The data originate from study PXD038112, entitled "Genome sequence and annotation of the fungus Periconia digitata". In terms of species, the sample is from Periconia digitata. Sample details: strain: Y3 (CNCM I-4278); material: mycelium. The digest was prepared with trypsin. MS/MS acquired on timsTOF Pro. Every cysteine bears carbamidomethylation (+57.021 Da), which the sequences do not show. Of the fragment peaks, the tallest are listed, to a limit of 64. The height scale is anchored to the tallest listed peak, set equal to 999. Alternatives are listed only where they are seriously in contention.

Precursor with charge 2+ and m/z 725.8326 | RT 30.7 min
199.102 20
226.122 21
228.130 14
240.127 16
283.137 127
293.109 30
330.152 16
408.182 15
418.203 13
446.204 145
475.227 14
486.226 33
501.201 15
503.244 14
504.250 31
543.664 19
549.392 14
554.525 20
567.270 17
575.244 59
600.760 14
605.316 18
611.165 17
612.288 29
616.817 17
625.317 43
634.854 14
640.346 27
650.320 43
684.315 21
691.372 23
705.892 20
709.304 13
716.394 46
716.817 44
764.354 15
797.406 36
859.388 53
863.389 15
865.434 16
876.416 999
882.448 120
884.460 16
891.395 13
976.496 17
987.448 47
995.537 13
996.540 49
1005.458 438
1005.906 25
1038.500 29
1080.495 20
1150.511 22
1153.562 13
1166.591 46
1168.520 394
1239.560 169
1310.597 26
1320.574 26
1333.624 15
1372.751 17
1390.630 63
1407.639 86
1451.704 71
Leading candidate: [Carbamyl]-PAAYEPEFEQAR
Assignment confidence: fairly high
Formula: C64H91N17O22
Cleavages seen: 6 of 11
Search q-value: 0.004
Residues whose order the peaks leave open: P6-E7, F8-R12
Assignments:
283.137,b3
446.204,b4
486.226,y4-NH3
575.244,b5
650.320,y5
859.388,y7-NH3
876.416,y7
987.448,y8-H2O
1005.458,y8
1150.511,y9-H2O
1168.520,y9
1239.560,y10
1310.597,y11